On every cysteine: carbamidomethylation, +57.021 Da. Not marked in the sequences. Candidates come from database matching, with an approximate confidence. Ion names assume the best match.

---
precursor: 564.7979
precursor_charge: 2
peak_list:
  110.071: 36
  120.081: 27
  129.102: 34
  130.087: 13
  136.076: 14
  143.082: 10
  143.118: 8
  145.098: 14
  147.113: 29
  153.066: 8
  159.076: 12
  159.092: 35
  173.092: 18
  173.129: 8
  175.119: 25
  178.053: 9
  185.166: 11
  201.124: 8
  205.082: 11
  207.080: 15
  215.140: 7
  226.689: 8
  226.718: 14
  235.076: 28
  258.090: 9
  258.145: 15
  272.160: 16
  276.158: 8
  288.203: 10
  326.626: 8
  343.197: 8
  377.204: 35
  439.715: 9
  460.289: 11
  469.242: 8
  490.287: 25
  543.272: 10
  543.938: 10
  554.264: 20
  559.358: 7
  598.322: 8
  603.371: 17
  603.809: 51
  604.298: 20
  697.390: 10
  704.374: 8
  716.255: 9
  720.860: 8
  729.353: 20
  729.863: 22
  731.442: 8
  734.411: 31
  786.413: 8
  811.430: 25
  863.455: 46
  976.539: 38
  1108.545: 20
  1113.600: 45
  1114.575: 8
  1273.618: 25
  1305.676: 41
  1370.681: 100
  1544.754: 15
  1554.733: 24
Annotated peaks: a(2) 145.098, b(2) 173.092, y(2) 205.082, b(3) 272.160, b(4) 343.197, b(7) 598.322, b(8) 697.390, b(9) 811.430
Rank 1: TAVAPSAVNLAD, 90%
Elemental formula: C48H81N13O18; Explained intensity: 9%; Backbone bonds with an ion: 7 of 11; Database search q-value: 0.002; Protein match: Serine/arginine repetitive matrix protein 2 (SRRM2, Q9UQ35); Residues: 2275-2286; Protein's organism: Homo sapiens; Precursor neutral mass: 1127.581 Da

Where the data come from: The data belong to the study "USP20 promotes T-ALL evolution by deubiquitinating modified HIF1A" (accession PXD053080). organism=Homo sapiens. Sample details: material: cell lysate immunoprecipitate; genotype: USP20-Flag overexpression; treatment: control IgG pull-down. Proteolysis was carried out with trypsin. Run on Orbitrap Exploris 480. Charge deconvolution was applied to those fragments whose charge was readable.